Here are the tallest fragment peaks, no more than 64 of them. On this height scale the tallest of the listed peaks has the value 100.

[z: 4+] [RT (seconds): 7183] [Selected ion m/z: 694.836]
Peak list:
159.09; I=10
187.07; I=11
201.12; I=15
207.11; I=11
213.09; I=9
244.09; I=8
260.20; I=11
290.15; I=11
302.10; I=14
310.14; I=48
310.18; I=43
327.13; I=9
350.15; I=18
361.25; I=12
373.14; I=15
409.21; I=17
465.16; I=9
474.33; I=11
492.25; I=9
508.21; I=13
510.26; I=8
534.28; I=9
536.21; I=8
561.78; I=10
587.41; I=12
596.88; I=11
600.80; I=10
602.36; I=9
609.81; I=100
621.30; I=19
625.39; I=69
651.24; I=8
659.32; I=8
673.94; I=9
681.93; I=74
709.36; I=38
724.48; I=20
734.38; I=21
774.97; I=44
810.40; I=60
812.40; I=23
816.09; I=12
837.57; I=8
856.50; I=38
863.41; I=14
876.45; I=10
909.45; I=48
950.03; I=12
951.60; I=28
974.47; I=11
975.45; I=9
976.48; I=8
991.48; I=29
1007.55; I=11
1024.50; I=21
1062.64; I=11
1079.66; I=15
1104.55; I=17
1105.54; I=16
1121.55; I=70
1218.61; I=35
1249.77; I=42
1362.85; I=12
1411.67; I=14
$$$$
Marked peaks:
310.18: y2
709.36: y6
810.40: y7
1024.50: y9
1121.55: y10
1218.61: y11
609.81: y11 2+
492.25: b4
734.38: b6
863.41: b7
991.48: b8
1411.67: b12
600.80: y11-H2O 2+
975.45: b17-NH3 2+
207.11: a2
290.15: int. FAA
310.14: int. PPD
510.26: int. PPDVT
Putative peptide: FSKEEIEQMFAAFPPDVTGNLDYK, probability 0.99
Share of listed intensity explained: 40%
Cleavages seen: 11 of 23
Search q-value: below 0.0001
Neutral mass: 2775.315 Da
Order not shown by the fragments: F1-E4, E5-I6, M9-A12, D16-V17, G19-D22, Y23-K24
Looks chimeric with: ADGEYWLGLQNLHLLTLK, charge 3, m/z 695.38; its peaks: b2 187.07, b3 244.09, y2 260.20, y3 361.25, b4 373.14, y4 474.33, y5 587.41, y6 724.48, y8 951.60, y9 1079.66, y11 1249.77

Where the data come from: Source species: Sus scrofa. Conditions of this sample: material: vocal fold; treatment: decellularized. Enzyme: trypsin. MS instrument: Orbitrap Fusion.